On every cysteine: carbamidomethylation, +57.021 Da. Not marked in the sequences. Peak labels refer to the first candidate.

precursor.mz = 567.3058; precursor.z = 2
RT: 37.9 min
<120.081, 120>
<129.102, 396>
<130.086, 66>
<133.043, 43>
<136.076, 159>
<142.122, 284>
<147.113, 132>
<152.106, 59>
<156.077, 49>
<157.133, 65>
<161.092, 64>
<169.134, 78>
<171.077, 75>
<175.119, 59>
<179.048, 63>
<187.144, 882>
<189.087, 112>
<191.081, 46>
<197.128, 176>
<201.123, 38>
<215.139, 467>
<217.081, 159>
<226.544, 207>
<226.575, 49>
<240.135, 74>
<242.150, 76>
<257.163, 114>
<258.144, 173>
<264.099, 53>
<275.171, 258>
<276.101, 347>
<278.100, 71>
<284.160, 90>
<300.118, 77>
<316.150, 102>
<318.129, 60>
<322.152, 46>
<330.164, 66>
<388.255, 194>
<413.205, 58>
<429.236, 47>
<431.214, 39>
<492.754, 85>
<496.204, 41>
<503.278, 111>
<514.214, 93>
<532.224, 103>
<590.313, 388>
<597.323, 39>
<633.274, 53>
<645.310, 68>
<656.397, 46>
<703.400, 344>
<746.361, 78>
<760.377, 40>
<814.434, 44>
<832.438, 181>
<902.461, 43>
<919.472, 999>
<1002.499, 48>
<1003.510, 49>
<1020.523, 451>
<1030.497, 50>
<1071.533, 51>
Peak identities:
y1-H2O 129.102
y1-NH3 130.086
y1 147.113
int TS-CO 161.092
int TS-H2O 171.077
a2 187.144
int TS 189.087
b2-H2O 197.128
int LS 201.123
b2 215.139
int SE 217.081
int IQ 242.150
y2-H2O 257.163
y2-NH3 258.144
y2 275.171
b3-H2O 284.160
int TSE-H2O 300.118
int LSD 316.150
int TSE 318.129
int SEL 330.164
y3 388.255
b4-H2O 413.205
int LSDI 429.236
b4 431.214
y4 503.278
y5 590.313
y6 703.400
b7 746.361
y7-H2O 814.434
y7 832.438
y8 919.472
y9-H2O 1002.499
y9-H2O iso1 1003.510
y9 1020.523
Plausible peptides:
#1 ITSELSDIQK (prob. 0.99)
Modifications: none
Theoretical neutral mass: 1132.5976 Da
Bond coverage: 9 of 9
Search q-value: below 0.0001
Species: Fervidobacterium pennivorans
Observed mass: 1132.597 Da
Order not fixed by the main ion series: none

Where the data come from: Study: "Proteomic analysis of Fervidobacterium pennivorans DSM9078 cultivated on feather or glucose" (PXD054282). The biological source of the sample is Fervidobacterium pennivorans DSM 9078. Experimental condition: strain: DSM 9078; genome: CP003260. The protease here was trypsin. The peptides were measured on Orbitrap Exploris 480.